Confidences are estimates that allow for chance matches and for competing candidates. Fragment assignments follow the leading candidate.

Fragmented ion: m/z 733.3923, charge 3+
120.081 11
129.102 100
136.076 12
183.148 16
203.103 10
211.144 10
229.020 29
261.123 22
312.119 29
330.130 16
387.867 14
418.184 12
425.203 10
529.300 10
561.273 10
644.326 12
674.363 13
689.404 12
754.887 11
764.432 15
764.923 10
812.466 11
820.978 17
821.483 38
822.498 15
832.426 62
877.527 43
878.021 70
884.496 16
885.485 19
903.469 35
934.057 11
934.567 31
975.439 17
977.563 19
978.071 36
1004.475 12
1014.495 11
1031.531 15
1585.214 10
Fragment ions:
- y4, 561.273
- y5 +I, 674.363
- y7 +GT, 832.426
- y8 +A, 903.469
- y9 +Q, 1031.531
- b8, 822.498
- y9-NH3, 1014.495
- b2-NH3, 211.144
Plausible peptides:
* KVPLPSLSPTM(ox)QAGTIARWE (0.90)
Elemental formula: C98H160N26O29S; Error: -0.7 ppm; Cleavages seen: 6 of 19; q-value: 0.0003; Species: Homo sapiens; Stretches of unproven order: K1-S8, P9-M11, G14-T15, A17-E20

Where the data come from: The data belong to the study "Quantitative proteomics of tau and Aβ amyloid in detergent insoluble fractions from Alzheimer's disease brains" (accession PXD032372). The sample was prepared from Homo sapiens. The enzyme used for digestion was Lys-N. Recorded with HCD fragmentation (instrument: Orbitrap Eclipse).